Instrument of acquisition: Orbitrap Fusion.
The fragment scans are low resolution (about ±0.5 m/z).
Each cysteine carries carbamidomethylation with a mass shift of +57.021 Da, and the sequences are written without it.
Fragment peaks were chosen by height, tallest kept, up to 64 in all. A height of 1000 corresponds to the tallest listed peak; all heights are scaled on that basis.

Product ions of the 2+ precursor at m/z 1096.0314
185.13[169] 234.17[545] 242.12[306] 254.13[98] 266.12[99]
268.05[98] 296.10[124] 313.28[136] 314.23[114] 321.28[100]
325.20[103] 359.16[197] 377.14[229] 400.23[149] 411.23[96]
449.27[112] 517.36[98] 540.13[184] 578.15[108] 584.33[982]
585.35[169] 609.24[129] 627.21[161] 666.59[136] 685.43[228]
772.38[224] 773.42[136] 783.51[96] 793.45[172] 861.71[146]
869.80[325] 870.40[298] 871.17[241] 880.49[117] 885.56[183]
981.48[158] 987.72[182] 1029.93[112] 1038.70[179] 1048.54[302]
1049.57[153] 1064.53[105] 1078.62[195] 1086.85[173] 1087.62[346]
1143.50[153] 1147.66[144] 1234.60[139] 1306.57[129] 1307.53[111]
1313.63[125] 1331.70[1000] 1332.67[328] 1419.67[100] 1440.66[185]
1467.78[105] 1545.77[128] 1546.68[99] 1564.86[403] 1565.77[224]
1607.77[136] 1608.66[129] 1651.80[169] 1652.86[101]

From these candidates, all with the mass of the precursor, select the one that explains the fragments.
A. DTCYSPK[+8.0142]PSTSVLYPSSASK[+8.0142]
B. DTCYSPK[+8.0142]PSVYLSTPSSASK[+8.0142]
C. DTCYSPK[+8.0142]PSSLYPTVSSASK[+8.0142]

Best fit: B

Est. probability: 99%
Ions assigned:
242.12  y2 +SK[+8.0142]
313.28  y3 +A
400.23  y4 +S
584.33  y6 +PS
685.43  y7 +T
772.38  y8 +S
885.56  y9 +L
1048.54  y10 +Y
1147.66  y11 +V
1234.60  y12 +S
1331.70  y13 +P
666.59  y13++
1467.78  y14 +K[+8.0142]
1564.86  y15 +P
1651.80  y16 +S
1038.70  y19++ +TCY
377.14  b3 +DTC
540.13  b4 +Y
627.21  b5 +S
1143.50  b10
1306.57  b11 +Y
1419.67  b12 +L
1607.77  b14 +ST
296.10  y3-NH3
359.16  b3-H2O
609.24  b5-H2O
1086.85  p-H2O++
585.35  y6 isotope
773.42  y8 isotope
1049.57  y10 isotope
1307.53  b11 isotope
1332.67  y13 isotope
1565.77  y15 isotope
1608.66  b14 isotope
1652.86  y16 isotope